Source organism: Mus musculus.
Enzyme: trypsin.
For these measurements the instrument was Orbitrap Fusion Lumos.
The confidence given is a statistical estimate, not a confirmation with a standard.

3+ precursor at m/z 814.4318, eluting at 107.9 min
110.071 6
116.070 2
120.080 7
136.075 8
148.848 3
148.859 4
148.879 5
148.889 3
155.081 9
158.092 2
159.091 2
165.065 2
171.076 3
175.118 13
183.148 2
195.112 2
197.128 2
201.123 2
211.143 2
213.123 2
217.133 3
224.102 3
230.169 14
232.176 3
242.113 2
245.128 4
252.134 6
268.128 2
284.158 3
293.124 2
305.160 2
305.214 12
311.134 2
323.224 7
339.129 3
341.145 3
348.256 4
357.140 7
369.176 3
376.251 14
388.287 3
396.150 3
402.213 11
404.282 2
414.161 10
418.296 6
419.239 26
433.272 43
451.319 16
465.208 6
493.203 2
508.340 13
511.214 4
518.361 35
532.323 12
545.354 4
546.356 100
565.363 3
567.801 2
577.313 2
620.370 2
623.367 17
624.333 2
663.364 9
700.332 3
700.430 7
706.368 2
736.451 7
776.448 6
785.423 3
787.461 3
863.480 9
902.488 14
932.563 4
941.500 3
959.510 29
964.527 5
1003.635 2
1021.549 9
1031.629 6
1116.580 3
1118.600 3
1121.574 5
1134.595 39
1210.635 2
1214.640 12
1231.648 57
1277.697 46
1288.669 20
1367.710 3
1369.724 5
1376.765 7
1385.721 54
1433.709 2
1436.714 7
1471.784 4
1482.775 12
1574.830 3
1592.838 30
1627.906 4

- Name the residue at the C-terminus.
  Arginine [R].

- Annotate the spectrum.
  y1 = 175.12, y3 = 419.24, y4 = 532.32, y5 = 663.36, y6 = 776.45, y7 = 863.48, y8 = 964.53, y9 = 1021.55, y10 = 1134.60, y10^2+ = 567.80, y11 = 1231.65, y12 = 1288.67, y13 = 1385.72, y14 = 1482.78, b1 = 376.25, b2 = 433.27, b3 = 546.36, b5 = 700.43, b6 = 787.46, b7 = 902.49, b8 = 959.51, b11 = 1210.64, y1-17 = 158.09, y2-17 = 305.16, y3-17 = 402.21, y10-18 = 1116.58, y13-18 = 1367.71, b8-18 = 941.50, a1 = 348.26, a3 = 518.36, internal PG = 155.08, internal P(ox)G = 171.08, internal LP-28 = 183.15, internal PP = 195.11, internal SL = 201.12, internal LP = 211.14, internal PF-28 = 217.13, internal PGS-18 = 224.10, internal PGS = 242.11, internal PF = 245.13, internal GPP = 252.13, internal GPP(ox) = 268.13, internal PGSD = 357.14, internal PP(ox)GT = 369.18, internal PGSDG = 414.16, internal PGSDGP = 511.21, immonium F = 120.08, cleaved tag = 305.21

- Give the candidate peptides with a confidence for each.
  (tmtpro)-AGLPGSDGPPGPP(ox)GTSLMLPFR (0.99)

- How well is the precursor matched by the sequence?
  The calculated m/z is 814.4321, so the error is -0.4 ppm.

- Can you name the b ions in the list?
  b1, b2, b3, b5, b6, b7, b8 and b11.

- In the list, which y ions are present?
  y1, y3, y4, y5, y6, y7, y8, y9, y10, y11, y12, y13 and y14.

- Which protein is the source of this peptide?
  Collagen alpha-2(XI) chain (Col11a2, Q64739), residues 434 to 455.